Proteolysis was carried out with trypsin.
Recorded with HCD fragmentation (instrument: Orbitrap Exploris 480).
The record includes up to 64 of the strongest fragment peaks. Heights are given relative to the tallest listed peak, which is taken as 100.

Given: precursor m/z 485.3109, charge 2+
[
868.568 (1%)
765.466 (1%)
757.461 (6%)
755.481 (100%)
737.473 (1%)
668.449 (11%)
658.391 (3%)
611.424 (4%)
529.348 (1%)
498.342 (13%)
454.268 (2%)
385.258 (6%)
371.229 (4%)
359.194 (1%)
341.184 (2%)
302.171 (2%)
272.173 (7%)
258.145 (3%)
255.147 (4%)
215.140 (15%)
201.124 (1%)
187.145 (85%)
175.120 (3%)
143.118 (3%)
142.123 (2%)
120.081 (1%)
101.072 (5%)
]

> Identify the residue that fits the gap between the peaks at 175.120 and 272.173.
Peak-to-peak difference 97.053; matches proline (P), residue mass 97.053.

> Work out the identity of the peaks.
* 175.120 = y1 +R
* 272.173 = y2 +P
* 385.258 = y3 +I
* 498.342 = y4 +L
* 611.424 = y5 +L
* 668.449 = y6 +G
* 755.481 = y7 +S
* 868.568 = y8 +I
* 215.140 = b2 +TI
* 302.171 = b3 +S
* 359.194 = b4 +G
* 255.147 = y2-NH3
* 737.473 = y7-H2O
* 341.184 = b4-H2O
* 454.268 = b5-H2O
* 187.145 = a2
* 201.124 = internal-IS
* 258.145 = internal-ISG
* 371.229 = internal-ISGL

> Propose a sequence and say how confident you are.
TISGLLIPR
Conf.: 0.99
Competing matches: n/a

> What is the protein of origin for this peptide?
Amino acid/amide ABC transporter ATP-binding protein 2, HAAT family (SAMN02745219_00933, A0A1M6DIN8, Desulfofundulus thermosubterraneus), residues 47 to 55.

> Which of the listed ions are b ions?
b2, b3 and b4.

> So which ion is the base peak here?
m/z 755.481 = y7; the last 7 residues (SGLLIPR), charge 1+.

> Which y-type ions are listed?
y1, y2, y3, y4, y5, y6, y7 and y8.